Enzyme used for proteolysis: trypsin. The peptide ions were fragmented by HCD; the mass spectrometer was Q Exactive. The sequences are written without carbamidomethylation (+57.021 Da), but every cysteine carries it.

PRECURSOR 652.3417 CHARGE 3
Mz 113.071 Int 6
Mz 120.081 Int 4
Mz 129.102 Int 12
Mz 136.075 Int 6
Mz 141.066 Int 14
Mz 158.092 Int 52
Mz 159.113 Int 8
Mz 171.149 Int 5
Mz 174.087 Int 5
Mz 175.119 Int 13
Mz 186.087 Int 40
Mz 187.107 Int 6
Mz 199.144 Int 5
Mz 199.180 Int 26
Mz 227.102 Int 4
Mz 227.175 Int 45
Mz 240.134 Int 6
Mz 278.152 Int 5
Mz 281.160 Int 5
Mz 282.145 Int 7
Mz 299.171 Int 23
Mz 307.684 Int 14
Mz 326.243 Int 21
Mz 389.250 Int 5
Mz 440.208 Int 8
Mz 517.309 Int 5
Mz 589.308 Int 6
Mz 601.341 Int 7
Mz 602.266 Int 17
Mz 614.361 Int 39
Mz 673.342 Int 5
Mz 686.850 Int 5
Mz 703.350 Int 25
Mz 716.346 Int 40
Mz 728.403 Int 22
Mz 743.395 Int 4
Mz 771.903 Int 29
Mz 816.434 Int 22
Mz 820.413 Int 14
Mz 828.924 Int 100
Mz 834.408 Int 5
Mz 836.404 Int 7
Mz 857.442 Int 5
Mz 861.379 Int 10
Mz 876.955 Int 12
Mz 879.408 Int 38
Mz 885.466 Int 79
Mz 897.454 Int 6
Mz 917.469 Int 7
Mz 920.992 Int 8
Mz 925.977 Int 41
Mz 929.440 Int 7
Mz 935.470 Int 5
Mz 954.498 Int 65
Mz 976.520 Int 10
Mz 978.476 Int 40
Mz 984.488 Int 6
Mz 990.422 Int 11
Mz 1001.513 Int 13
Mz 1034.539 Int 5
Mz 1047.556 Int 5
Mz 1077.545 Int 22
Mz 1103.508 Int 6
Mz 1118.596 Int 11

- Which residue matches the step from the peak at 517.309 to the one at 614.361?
  gap=97.052; residue=proline (P); residue mass=97.053

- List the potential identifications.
  NALNGIRFDPENPQTLR
Certainty: 99%

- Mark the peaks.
  y1 175.119, y3 389.250, y4 517.309, y5 614.361, y5 2+ 307.684, y6 728.403, y7 857.442, y8 954.498, y11 2+ 686.850, y12 2+ 743.395, y13 2+ 771.903, y14 2+ 828.924, y15 2+ 885.466, y16 2+ 920.992, b2 186.087, b3 299.171, b9 1001.513, b15 2+ 834.408, y14-NH3 2+ 820.413, y15-NH3 2+ 876.955, b3-H2O 281.160, b3-NH3 282.145, b9-NH3 984.488, a2 158.092, internal PE 227.102, immonium F 120.081